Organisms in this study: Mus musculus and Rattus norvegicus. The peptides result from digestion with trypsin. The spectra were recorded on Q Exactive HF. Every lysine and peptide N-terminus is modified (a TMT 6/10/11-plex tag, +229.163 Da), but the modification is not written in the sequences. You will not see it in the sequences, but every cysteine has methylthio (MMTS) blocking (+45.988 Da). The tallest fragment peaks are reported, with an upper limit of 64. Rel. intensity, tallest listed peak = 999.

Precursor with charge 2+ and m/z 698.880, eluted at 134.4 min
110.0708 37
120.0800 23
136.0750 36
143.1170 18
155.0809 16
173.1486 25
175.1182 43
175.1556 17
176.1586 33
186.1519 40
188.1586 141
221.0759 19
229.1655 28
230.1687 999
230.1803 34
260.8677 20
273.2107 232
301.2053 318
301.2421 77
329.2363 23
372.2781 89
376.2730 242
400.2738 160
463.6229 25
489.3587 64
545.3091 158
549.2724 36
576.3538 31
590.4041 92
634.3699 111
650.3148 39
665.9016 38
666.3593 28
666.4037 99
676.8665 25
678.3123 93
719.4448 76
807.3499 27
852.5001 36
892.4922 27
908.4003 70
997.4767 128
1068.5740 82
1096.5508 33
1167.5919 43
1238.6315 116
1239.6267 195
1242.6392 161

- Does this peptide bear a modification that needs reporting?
  No, none to report.

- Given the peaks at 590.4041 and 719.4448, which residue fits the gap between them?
  The interval measures 129.0407 and matches glutamate (E), residue mass 129.0426.

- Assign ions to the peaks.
  376.27 (y1), 489.36 (y2), 590.40 (y3), 719.44 (y4), 997.48 (y6), 1096.55 (y7), 301.21 (b1), 400.27 (b2), 549.27 (b3), 678.31 (b4), 807.35 (b5), 908.40 (b6), 273.21 (a1), 372.28 (a2), 650.31 (a4), 230.17 (tag ion)

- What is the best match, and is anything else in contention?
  {"AVCEETLK": "confident"}

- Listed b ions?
  b1, b2, b3, b4, b5 and b6.

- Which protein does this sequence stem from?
  Citramalyl-CoA lyase, mitochondrial (Clybl, Q8R4N0, Mus musculus), residues 179 to 186 (not unique: other genes encoding it, 1).